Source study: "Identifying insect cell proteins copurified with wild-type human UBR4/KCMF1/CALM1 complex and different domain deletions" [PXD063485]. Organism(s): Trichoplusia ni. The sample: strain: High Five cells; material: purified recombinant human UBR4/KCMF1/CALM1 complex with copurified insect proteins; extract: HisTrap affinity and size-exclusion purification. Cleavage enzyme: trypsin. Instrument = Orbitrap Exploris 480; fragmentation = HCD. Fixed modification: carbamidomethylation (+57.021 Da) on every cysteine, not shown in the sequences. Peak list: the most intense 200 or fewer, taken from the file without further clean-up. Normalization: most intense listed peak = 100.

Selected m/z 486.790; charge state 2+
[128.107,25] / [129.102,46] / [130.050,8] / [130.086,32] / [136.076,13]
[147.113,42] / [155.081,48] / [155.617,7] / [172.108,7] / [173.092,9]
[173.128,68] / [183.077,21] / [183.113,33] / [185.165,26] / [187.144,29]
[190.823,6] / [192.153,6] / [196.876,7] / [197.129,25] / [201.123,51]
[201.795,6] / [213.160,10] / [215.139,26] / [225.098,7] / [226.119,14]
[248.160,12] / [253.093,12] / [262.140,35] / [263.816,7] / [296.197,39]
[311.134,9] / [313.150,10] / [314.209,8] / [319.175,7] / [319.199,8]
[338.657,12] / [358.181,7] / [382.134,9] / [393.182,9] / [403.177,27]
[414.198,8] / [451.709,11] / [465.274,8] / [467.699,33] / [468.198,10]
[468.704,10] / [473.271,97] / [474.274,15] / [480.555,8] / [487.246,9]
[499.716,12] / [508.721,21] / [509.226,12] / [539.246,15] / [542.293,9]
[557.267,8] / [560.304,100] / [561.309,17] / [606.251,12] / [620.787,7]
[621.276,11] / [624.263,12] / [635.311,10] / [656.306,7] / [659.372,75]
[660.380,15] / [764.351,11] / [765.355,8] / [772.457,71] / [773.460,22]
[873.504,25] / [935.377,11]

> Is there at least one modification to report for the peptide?
None.

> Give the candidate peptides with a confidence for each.
VTLVSPGATK
Chance of being right: 99%
Next best: -

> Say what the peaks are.
y1 147.113 | y2 248.160 | y3 319.199 | y5 473.271 | y6 560.304 | y7 659.372 | y8 772.457 | y9 873.504 | b2 201.123 | b3 314.209 | y1-18 129.102 | y1-17 130.086 | y6-18 542.293 | b2-18 183.113 | b3-18 296.197 | a2 173.128 | internal-PG 155.081 | internal-AT 173.092 | internal-LV-28 185.165 | internal-TL-28 187.144 | internal-TL-18 197.129 | internal-LV 213.160 | internal-TL 215.139 | internal-PGA 226.119 | internal-SPGA 313.150 | y5 13C 474.274 | y6 13C 561.309 | y7 13C 660.380 | y8 13C 773.460

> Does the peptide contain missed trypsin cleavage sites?
There are none.